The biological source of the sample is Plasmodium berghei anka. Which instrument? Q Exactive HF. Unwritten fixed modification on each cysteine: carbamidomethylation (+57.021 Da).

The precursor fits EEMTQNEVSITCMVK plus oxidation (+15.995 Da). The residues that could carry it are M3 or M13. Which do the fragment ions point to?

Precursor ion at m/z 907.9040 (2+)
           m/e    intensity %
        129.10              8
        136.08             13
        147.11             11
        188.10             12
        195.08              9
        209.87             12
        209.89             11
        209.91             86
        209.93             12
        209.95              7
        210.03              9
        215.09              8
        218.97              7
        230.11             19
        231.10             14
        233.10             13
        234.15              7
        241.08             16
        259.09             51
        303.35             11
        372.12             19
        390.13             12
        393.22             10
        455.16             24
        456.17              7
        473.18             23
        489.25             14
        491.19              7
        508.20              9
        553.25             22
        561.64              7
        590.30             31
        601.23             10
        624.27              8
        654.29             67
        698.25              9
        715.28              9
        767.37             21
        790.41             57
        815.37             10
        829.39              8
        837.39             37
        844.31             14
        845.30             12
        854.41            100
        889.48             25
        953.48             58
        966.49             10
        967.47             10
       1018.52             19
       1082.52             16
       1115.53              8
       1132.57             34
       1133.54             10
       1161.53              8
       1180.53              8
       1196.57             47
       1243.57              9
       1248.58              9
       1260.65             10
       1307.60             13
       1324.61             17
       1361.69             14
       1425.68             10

y_5 at 654.29, y_7 at 854.41 and y_8 at 953.48 can be matched with the modification on M13, but not with it on M3. Site assignment: M13 (EEMTQNEVSITCM[+15.9949]VK).

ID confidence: 0.99
Peaks accounted for:
129.10  y_1-H2O
147.11  y_1
215.09  int MT-H2O
230.11  int TQ
231.10  a_2
233.10  int MT
241.08  b_2-H2O
259.09  b_2
372.12  b_3-H2O
390.13  b_3
393.22  y_3
473.18  b_4-H2O
489.25  y_4-CH4SO
491.19  b_4
553.25  y_4
590.30  y_5-CH4SO
601.23  b_5-H2O
654.29  y_5
715.28  b_6-H2O
767.37  y_6
790.41  y_7-CH4SO
837.39  y_7-NH3
844.31  b_7-H2O
845.30  b_7-NH3
854.41  y_7
889.48  y_8-CH4SO
953.48  y_8
1018.52  y_9-CH4SO
1082.52  y_9
1132.57  y_10-CH4SO
1161.53  b_10
1196.57  y_10
1307.60  y_11-NH3
1324.61  y_11
1361.69  y_12-CH4SO
1425.68  y_12